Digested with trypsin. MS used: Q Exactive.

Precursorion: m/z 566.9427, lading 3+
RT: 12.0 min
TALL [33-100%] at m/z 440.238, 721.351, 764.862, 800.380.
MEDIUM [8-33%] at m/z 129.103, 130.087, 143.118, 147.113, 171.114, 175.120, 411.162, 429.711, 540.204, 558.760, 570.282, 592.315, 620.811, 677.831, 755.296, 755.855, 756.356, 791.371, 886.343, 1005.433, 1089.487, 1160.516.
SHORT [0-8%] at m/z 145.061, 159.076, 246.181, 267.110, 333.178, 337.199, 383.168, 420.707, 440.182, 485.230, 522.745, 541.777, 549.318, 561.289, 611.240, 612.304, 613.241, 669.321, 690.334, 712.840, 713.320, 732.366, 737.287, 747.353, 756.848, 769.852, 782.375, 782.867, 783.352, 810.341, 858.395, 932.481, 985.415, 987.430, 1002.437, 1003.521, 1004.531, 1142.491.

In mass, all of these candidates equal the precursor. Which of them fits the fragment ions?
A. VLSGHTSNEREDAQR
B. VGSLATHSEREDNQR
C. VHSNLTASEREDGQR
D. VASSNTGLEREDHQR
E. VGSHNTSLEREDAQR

D, sequence VASSNTGLEREDHQR.

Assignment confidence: near certain
Peaks accounted for: 143.118 a(2); 159.076 internal AS; 171.114 b(2); 175.120 y(1); 420.707 y(6)^2+; 440.238 y(3); 485.230 y(7)^2+; 541.777 y(8)^2+; 570.282 y(9)^2+; 620.811 y(10)^2+; 669.321 y(11)-NH3^2+; 677.831 y(11)^2+; 721.351 y(12)^2+; 755.855 y(13)-H2O^2+; 756.356 y(13)-H2O^2+ 13C; 764.862 y(13)^2+; 791.371 y(14)-H2O^2+; 800.380 y(14)^2+